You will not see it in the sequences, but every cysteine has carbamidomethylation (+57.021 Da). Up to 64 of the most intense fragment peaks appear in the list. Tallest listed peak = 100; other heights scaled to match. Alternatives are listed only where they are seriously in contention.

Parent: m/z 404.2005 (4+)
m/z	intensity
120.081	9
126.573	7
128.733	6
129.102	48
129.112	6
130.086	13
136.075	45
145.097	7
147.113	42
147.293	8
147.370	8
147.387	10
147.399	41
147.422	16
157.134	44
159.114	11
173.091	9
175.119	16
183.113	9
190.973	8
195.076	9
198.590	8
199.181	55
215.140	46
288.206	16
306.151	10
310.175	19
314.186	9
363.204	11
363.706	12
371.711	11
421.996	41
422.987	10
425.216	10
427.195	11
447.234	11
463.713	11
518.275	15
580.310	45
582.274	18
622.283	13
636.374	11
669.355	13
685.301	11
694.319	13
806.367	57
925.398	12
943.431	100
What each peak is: y1+ +K 147.113; y2+ +Y 310.175; y3+ +H 447.234; y6+ +TEE 806.367; y7+ +H 943.431; y11++ 694.319; y1-H2O+ 129.102; y1-NH3+ 130.086; y11-H2O++ 685.301; a2+ 199.181; int(SVHT) 425.216; imm(Y) 136.075
ID: ILEESVHTEEHYK, very strong, 99%
Monoisotopic mass: 1612.7733 Da
Intensity explained: 44%
Backbone bonds with an ion: 6 of 12
Organism: Trichoplusia ni
Residues the ladder does not order: E3-V6, T8-E10

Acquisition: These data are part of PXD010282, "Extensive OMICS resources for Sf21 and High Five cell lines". Species listed for the study: Spodoptera frugiperda and Trichoplusia ni. Conditions of this sample: strain: High Five; material: cells; extract: tryptic peptides, high pH reversed-phase prefractionated; method: MaxQuant Andromeda peak list, HCD FTMS. Digested with trypsin. Fragments with a clear isotope pattern were recalculated as singly charged ions.